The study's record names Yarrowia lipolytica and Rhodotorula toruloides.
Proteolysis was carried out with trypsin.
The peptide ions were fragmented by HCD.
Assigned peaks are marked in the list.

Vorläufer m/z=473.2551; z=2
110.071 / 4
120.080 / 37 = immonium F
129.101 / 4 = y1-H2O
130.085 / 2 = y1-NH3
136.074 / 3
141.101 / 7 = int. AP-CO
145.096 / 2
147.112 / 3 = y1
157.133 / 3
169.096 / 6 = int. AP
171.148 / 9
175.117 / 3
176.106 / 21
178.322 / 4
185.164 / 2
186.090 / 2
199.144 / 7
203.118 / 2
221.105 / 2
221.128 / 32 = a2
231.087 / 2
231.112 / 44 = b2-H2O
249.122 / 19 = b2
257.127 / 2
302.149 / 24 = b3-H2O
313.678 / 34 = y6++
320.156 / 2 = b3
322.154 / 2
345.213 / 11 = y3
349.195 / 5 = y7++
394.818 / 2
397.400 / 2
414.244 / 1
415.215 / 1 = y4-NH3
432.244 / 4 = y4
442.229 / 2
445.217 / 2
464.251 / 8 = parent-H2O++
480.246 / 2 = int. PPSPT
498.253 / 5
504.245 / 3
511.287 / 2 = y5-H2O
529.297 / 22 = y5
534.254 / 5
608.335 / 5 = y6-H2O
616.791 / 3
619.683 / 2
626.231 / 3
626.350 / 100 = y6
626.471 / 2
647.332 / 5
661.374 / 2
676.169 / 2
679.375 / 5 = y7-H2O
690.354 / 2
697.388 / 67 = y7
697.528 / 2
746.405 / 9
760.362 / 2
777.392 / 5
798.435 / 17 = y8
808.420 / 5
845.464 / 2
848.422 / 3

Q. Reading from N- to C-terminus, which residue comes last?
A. Lysine, written K.

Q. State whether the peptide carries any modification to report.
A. No, none.

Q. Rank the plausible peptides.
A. FTAPPSPTK, high, 99%

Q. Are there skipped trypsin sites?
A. No missed sites.